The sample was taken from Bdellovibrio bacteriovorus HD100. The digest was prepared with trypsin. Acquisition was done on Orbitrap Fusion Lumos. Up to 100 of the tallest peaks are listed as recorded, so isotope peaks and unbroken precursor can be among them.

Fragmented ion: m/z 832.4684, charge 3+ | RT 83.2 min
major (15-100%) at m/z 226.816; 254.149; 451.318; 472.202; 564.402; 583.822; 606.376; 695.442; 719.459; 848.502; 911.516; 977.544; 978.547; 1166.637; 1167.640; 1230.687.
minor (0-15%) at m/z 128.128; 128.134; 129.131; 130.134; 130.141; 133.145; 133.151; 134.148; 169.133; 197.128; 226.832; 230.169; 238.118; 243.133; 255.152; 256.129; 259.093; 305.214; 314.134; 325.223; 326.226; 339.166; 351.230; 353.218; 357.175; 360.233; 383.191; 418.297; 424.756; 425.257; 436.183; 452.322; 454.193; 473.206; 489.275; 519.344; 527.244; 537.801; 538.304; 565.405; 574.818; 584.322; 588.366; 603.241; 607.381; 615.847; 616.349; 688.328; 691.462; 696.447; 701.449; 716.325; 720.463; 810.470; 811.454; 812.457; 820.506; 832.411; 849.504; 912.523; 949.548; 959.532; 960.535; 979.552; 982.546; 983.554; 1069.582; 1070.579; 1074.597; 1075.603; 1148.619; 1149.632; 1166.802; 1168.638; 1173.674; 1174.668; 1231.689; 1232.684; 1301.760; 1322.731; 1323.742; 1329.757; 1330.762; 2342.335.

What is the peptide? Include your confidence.
#1 [TMTpro]-LTSIEEPVGVPSATDMIK[TMTpro] (0.99)

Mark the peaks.
  977.544 b6
  451.318 y1
  1166.637 y8
  978.547 b6 iso1
  848.502 b5
  564.402 y2
  719.459 b4
  1167.640 y8 iso1
  254.149 internal PVG
  695.442 y3
  583.822 y8++
  606.376 b3
  1230.687 b9
  472.202 internal PSATD
  911.516 y5
  810.470 y4
  418.297 b1
  169.133 internal PV-CO
  134.148 reporter
  849.504 b5 iso1
  1231.689 b9 iso1
  584.322 y8++ iso1
  720.463 b4 iso1
  1329.757 b10
  133.145 reporter
  452.322 y1 iso1
  519.344 b2
  130.141 reporter
  949.548 a6
  197.128 internal PV
  982.546 y6
  1148.619 y8-H2O
  912.523 y5 iso1
  133.151 reporter
  565.405 y2 iso1
  130.134 reporter
  574.818 y8-H2O++
  701.449 b4-H2O
  1330.762 b10 iso1
  1069.582 y7
  1173.674 b8
  129.131 reporter
  603.241 internal PSATDM
  128.134 reporter
  128.128 reporter
  357.175 internal PSAT
  979.552 b6 iso2
  588.366 b3-H2O
  473.206 internal PSATD iso1
  959.532 b6-H2O
  238.118 internal PSA-H2O
  259.093 internal EE
  353.218 internal PVGV
  256.129 internal PSA
  696.447 y3 iso1
  1301.760 a10
  1174.668 b8 iso1
  1168.638 y8 iso2
  607.381 b3 iso1
  305.214 tag ion
  691.462 a4
  255.152 internal PVG iso1
  1149.632 y8-H2O iso1
  960.535 b6-H2O iso1
  383.191 internal EPVG
  983.554 y6 iso1
  1074.597 b7
  820.506 a5
  1322.731 y10
  1070.579 y7 iso1
  1323.742 y10 iso1
  1075.603 b7 iso1
  243.133 internal IE
  1232.684 b9 iso2

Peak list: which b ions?
b1, b2, b3, b4, b5, b6, b7, b8, b9 and b10.

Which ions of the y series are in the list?
y1, y2, y3, y4, y5, y6, y7, y8 and y10.

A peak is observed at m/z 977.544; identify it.
The m/z 977.544 peak is b6, meaning the first 6 residues (LTSIEE), charge 1+.

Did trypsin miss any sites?
Count: 0.